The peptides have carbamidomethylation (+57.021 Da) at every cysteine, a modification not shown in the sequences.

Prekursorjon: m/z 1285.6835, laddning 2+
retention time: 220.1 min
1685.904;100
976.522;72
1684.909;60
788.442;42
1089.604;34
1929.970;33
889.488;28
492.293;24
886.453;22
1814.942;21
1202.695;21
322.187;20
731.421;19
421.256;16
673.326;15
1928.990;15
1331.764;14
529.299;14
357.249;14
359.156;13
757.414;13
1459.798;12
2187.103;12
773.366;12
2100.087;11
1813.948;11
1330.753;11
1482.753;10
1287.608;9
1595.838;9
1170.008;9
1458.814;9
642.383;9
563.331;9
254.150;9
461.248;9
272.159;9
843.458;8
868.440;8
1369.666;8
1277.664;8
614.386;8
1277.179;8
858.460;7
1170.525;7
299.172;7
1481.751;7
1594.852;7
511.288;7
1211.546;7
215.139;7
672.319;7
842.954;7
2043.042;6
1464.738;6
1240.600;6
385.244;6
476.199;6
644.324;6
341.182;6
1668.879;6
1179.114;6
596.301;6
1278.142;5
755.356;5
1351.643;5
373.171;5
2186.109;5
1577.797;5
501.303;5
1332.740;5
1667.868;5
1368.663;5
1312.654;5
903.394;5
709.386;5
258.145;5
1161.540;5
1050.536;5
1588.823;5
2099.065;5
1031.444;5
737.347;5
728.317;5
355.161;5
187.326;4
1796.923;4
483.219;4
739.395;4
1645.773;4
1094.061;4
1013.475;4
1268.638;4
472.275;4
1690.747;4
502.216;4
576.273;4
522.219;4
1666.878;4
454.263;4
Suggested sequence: ITGISGLDEPEQQLLSTGPAAAVFR (90%)
Modified residues: none | Molecular formula: C113H184N30O38 | Precursor error: +5.3 ppm | Cleavages seen: 20 of 24 | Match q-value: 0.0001 | Observed mass: 2569.352 Da | Stretches of unproven order: I1-T2, P10-E11, P19-A20, F24-R25
Labelled peaks: b2 215.139; b3-H2O 254.150; int. GIS 258.145; b3 272.159; y2 322.187; int. PEQ 355.161; a4 357.249; int. SGLD 373.171; b4 385.244; y3 421.256; b5-H2O 454.263; b5 472.275; int. PEQQ 483.219; y4 492.293; a6 501.303; b6-H2O 511.288; b6 529.299; y5 563.331; int. PEQQL 596.301; a7 614.386; b7 642.383; int. PEQQLL 709.386; y7 731.421; b8-H2O 739.395; b8 757.414; y8 788.442; y16++ 842.954; y16++ iso1 843.458; a9 858.460; b9-H2O 868.440; b9 886.453; y9 889.488; y10 976.522; y11 1089.604; y12 1202.695; b12 1240.600; prec-NH3++ 1277.179; y13 1330.753; y13 iso1 1331.764; b13-NH3 1351.643; b13 1368.663; b13 iso1 1369.666; y14 1458.814; b14-NH3 1464.738; b14 1481.751; b14 iso1 1482.753; b15-NH3 1577.797; b15 1594.852; y16-H2O 1666.878; y16-NH3 1667.868; y16-NH3 iso1 1668.879; y16 1684.909; y16 iso1 1685.904; y17-NH3 1796.923; y17 1813.948; y17 iso1 1814.942; y18 1928.990; y20 2099.065; y21 2186.109; y21 iso1 2187.103

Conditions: Digestion protease: trypsin. Fragmentation was carried out by HCD, with Q Exactive as the instrument.